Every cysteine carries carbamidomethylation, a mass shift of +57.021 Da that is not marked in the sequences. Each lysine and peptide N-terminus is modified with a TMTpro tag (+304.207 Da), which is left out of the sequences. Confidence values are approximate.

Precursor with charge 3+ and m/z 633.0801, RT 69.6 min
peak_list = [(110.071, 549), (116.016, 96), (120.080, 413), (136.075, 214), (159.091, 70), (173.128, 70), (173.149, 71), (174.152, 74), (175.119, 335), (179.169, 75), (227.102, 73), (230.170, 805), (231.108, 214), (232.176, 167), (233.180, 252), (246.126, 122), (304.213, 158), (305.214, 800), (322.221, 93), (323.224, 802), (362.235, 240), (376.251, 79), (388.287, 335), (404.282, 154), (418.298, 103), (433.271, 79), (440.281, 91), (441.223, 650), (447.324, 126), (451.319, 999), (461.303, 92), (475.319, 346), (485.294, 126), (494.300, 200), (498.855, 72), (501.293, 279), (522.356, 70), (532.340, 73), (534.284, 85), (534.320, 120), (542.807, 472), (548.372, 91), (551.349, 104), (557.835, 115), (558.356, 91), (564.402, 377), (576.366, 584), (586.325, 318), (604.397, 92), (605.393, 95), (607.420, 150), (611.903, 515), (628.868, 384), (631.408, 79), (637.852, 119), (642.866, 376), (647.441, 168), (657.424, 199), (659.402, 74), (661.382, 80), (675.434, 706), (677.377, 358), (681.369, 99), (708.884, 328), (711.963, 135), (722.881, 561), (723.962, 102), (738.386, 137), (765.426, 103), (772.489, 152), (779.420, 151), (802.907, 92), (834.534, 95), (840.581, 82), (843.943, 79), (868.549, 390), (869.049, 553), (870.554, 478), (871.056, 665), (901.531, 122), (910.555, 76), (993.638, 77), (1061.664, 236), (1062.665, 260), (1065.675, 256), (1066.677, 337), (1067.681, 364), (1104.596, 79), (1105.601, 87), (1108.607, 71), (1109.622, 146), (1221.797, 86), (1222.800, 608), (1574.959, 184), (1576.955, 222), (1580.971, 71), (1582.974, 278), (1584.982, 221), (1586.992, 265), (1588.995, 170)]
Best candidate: GITVPEKLK (firm, 99%)
Mods: only the fixed ones; Elemental formula: C69[13C]21H156N14[15N]6O22; Intensity explained: 27%; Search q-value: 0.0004; Protein match: Serine--tRNA ligase, cytoplasmic (SARS1, P49591); Location: 449-457; Neutral mass: 1896.218 Da; Order not fixed by the main ion series: none
What each peak is: y1 (451.319), y2 (564.402), y3^2 (498.855), y5 (1222.800), y5^2 (611.903), y7^2 (711.963), b1 (362.235), b2 (475.319), b3 (576.366), b4 (675.434), b5 (772.489), b6 (901.531), b8^2 (723.962), b3-18 (558.356), b4-18 (657.424), a2 (447.324), a3 (548.372), a4 (647.441), internal-PEK (659.402), tag ion (305.214)

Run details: Source organism: Homo sapiens. Cleavage enzyme: trypsin. Fragmentation: HCD; instrument: Orbitrap Exploris 480.